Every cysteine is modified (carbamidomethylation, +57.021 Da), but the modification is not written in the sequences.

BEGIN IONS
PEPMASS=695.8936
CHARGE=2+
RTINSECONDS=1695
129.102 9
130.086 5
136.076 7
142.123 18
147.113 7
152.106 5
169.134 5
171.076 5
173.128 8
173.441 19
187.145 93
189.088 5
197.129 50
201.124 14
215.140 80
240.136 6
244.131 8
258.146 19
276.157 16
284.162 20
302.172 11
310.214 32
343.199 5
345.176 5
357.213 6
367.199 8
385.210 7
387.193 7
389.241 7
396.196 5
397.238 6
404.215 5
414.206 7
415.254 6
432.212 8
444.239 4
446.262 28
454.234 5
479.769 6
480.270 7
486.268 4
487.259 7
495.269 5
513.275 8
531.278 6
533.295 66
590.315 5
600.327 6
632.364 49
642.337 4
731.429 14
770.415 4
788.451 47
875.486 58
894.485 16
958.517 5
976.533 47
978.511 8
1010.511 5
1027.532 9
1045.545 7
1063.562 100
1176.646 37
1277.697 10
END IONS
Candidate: ITISTSGVVSGIEK
Estimated confidence: secure
Other possibilities: none
Modifications: none
Elemental formula: C60H107N15O22
Monoisotopic mass: 1389.7715 Da
Explained intensity: 80%
Cleavages seen: 13 of 13
Species: Fusobacterium nucleatum
Measured neutral mass: 1389.773 Da
Residues the ladder does not order: none
Peak labels: 129.102 [y1-H2O], 130.086 [y1-NH3], 147.113 [y1], 171.076 [internal ST-H2O], 173.128 [internal IS-CO], 187.145 [a2], 189.088 [internal ST], 197.129 [b2-H2O], 201.124 [internal IS], 215.140 [b2], 244.131 [internal SGV], 258.146 [y2-H2O], 276.157 [y2], 284.162 [internal TIS-H2O], 302.172 [internal TIS], 310.214 [b3-H2O], 343.199 [internal SGVV], 345.176 [internal TSGV], 357.213 [y7-H2O++], 389.241 [y3], 415.254 [b4], 446.262 [y4], 479.769 [y10-H2O++], 533.295 [y5], 632.364 [y6], 731.429 [y7], 788.451 [y8], 875.486 [y9], 958.517 [y10-H2O], 976.533 [y10], 1045.545 [y11-H2O], 1063.562 [y11], 1176.646 [y12], 1277.697 [y13]

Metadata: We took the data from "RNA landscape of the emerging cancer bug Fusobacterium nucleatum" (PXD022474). The sample was taken from Fusobacterium nucleatum subsp. nucleatum ATCC 23726. Conditions of this sample: strain: ATCC 23726. The peptides come from proteins digested with trypsin. Spectra from Orbitrap Fusion, fragmentation method HCD.